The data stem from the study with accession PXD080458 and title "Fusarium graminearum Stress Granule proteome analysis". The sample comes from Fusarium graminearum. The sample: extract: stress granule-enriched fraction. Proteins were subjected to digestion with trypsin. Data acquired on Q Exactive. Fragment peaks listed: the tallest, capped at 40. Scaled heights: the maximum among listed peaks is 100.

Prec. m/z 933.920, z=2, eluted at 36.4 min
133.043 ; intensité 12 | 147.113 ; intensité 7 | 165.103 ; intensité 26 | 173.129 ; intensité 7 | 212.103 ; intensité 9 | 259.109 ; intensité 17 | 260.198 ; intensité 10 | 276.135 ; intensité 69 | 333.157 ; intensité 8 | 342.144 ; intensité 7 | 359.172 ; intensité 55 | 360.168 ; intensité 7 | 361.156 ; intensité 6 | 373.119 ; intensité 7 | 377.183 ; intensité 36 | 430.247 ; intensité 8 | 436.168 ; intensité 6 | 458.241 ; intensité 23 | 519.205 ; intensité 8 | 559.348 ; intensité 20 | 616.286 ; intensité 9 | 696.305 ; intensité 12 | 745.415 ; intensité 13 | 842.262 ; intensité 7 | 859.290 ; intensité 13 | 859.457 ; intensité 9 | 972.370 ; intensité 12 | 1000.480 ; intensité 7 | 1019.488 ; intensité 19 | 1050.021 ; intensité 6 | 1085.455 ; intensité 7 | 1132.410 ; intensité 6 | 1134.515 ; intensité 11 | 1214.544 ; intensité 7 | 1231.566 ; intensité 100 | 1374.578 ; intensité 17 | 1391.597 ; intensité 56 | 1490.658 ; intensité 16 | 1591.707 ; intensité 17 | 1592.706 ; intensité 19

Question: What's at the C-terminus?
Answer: Lysine, i.e. K.

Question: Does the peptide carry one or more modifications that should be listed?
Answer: Yes; carbamidomethylation on C5 and carbamidomethylation on C8.

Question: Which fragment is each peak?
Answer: 147.113 -> y1+ +K; 260.198 -> y2+ +I; 559.348 -> y5+ +GEI; 745.415 -> y7+ +GE; 859.457 -> y8+ +N; 1019.488 -> y9+ +C(+57.02); 1134.515 -> y10+ +D; 1231.566 -> y11+ +P; 616.286 -> y11++; 1391.597 -> y12+ +C(+57.02); 696.305 -> y12++; 1490.658 -> y13+ +V; 1591.707 -> y14+ +T; 276.135 -> b2+ +FQ; 377.183 -> b3+ +T; 1214.544 -> y11-NH3+; 1374.578 -> y12-NH3+; 259.109 -> b2-NH3+; 359.172 -> b3-H2O+; 458.241 -> b4-H2O+; 361.156 -> internal-TVC(+57.02); 373.119 -> internal-C(+57.02)PD; 133.043 -> imm C(cam); 1592.706 -> y14+ iso1

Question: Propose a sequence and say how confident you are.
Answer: FQTVC(+57.02)PDC(+57.02)NGEGEIIK (very strong)

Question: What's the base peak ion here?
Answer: m/z: 1231.566 | Ion: y11+ | Description: the last 11 residues (PDCNGEGEIIK), charge 1+

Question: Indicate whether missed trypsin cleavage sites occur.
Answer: None were missed.

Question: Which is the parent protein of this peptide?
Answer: Mitochondrial protein import protein MAS5 (FUG_LOCUS477280, A0A2H3FHU2, Gibberella zeae), residues 186 to 201.

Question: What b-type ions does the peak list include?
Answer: b2 and b3.